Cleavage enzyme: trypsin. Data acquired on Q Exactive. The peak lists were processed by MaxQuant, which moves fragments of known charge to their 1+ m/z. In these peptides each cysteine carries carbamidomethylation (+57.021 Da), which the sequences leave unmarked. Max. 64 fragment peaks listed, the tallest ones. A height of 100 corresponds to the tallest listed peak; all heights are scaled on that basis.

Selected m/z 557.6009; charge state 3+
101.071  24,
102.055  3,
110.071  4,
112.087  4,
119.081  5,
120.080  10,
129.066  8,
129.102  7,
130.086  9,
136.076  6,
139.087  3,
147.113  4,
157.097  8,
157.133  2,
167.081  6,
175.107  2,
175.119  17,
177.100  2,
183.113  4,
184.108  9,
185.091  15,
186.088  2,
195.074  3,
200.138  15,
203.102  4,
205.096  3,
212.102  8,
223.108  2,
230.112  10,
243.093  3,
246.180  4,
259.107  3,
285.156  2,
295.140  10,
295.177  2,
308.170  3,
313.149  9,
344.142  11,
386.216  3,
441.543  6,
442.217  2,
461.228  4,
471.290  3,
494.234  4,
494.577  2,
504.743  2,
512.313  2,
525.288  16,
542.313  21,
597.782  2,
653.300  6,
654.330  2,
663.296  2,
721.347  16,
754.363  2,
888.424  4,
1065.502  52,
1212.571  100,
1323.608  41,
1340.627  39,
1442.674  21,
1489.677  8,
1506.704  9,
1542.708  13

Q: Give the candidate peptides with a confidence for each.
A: GATTQFGSSYEPNRR (almost certain)

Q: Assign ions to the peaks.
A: 101.07 a2 | 102.06 imm. E | 112.09 imm. R-NH3 | 120.08 imm. F | 129.07 b2 | 136.08 imm. Y | 175.11 int. TT-CO | 175.12 y1 | 177.10 int. FG-CO | 185.09 int. TT-H2O | 203.10 int. TT | 205.10 int. FG | 212.10 b3-H2O | 230.11 b3 | 313.15 b4-H2O | 461.23 y7 2+ | 504.74 y8 2+ | 525.29 y4-NH3 | 542.31 y4 | 597.78 y10-H2O 2+ | 654.33 y5-NH3 | 721.35 y12 2+ | 1065.50 y9 | 1212.57 y10 | 1323.61 y11-NH3 | 1340.63 y11

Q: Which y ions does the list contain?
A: y1, y4, y7, y8, y9, y10, y11 and y12.